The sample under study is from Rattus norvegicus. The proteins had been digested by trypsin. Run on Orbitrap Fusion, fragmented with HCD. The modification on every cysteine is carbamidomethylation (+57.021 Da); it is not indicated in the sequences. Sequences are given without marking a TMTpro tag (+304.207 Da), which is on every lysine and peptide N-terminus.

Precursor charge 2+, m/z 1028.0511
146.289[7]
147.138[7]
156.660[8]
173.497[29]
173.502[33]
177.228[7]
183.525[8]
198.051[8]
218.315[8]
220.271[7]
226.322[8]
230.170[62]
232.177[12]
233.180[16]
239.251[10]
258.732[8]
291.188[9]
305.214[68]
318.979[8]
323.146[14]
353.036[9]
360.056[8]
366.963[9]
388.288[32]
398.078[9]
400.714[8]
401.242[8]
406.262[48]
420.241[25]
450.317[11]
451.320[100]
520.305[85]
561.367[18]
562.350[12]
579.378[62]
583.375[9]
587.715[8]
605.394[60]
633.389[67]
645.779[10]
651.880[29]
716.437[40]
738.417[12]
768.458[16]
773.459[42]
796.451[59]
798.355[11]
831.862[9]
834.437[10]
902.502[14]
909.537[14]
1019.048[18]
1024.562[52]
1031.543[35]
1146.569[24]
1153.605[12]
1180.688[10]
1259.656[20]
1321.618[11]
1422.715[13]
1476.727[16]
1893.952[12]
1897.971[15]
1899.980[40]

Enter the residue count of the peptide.
Residues: 12.

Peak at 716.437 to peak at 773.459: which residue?
It works out to 57.022, which fits glycine (G) (residue mass 57.021).

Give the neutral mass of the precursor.
Evaluating 2 × (m/z − 1.00728) gives 2054.088 Da.

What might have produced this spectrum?
TNIYLDEEGHQK (confidence 0.99)

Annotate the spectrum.
305.214 is tag ion, 323.146 is int(GHQ), 406.262 is b1, 451.320 is y1, 520.305 is b2, 561.367 is y2-18, 562.350 is y2-17, 579.378 is y2, 605.394 is a3, 633.389 is b3, 716.437 is y3, 768.458 is a4, 773.459 is y4, 796.451 is b4, 902.502 is y5, 909.537 is b5, 1019.048 is precursor-18^2, 1024.562 is b6, 1031.543 is y6, 1146.569 is y7, 1153.605 is b7, 1259.656 is y8, 1422.715 is y9, 1476.727 is b10

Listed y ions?
y1, y2, y3, y4, y5, y6, y7, y8 and y9.